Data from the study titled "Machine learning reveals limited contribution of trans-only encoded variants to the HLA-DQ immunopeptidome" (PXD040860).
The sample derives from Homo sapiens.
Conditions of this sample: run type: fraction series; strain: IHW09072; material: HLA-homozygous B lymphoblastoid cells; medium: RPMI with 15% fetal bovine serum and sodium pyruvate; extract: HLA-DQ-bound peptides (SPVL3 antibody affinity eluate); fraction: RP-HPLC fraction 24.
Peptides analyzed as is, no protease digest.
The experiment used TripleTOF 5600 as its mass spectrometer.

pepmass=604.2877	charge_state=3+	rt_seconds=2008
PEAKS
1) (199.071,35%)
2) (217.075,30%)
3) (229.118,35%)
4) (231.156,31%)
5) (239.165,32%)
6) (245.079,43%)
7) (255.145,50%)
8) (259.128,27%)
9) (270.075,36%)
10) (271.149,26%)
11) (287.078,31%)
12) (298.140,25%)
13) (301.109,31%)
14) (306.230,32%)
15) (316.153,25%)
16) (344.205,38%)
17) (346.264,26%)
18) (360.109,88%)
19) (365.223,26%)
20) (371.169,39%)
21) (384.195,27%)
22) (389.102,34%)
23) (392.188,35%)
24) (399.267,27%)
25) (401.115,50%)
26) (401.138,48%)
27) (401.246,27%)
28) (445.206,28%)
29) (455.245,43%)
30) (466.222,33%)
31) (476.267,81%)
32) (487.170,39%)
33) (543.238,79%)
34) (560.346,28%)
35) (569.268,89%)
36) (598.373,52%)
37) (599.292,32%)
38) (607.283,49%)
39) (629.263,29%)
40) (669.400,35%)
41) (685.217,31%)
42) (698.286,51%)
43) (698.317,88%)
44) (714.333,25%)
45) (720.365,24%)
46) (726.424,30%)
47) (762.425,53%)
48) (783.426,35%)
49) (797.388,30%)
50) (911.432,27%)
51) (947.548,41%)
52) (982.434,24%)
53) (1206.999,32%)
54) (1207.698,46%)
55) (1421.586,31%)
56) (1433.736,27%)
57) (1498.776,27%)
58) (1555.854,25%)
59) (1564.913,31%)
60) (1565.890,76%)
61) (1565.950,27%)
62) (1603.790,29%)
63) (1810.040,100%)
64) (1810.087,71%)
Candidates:
  GDVIDSIEANVENAEVH (90%)
Modified residues: none | Monoisotopic mass: 1809.8381 Da | Precursor error: +1.8 ppm | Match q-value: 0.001 | Protein match: Syntaxin-7 (STX7, O15400) | Residues: 200-216 | Species: Homo sapiens | Precursor neutral mass: 1809.841 Da
Marked peaks:
y2 255.145
y3 384.195
y4 455.245
y5 569.268
y6 698.317
y7 797.388
y8 911.432
y9 982.434